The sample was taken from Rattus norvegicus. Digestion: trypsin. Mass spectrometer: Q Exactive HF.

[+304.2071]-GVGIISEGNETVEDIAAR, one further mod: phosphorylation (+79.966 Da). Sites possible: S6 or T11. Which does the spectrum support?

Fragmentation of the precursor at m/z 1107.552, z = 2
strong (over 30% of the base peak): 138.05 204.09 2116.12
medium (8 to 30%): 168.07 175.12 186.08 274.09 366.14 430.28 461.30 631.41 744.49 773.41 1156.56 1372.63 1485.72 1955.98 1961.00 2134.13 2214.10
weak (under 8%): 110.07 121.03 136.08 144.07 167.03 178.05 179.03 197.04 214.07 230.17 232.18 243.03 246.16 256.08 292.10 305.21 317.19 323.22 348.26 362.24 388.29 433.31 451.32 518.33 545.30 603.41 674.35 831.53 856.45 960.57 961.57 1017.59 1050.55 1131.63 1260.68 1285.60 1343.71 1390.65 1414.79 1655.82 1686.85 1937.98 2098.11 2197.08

Checked against b6 at 831.53, b7 at 960.57 and b10 at 1260.68: T11 fits, no fit for S6. The peptide is [+304.2071]-GVGIISEGNET[+79.9663]VEDIAAR; the site is T11.

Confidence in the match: 99%
Interpreted peaks:
mz,ion
175.12,y1 +R
246.16,y2 +A
317.19,y3 +A
430.28,y4 +I
545.30,y5 +D
674.35,y6 +E
773.41,y7 +V
362.24,b1 +[+304.2071]-G
461.30,b2 +V
518.33,b3 +G
631.41,b4 +I
744.49,b5 +I
831.53,b6 +S
960.57,b7 +E
1017.59,b8 +G
1131.63,b9 +N
1260.68,b10 +E
856.45,y8-H3PO4
1156.56,y11-H3PO4
1285.60,y12-H3PO4
1372.63,y13-H3PO4
1485.72,y14-H3PO4
1655.82,y16-H3PO4
1343.71,b11-H3PO4
1686.85,b14-H3PO4
433.31,a2
603.41,a4
2214.10,p
305.21,cleaved tag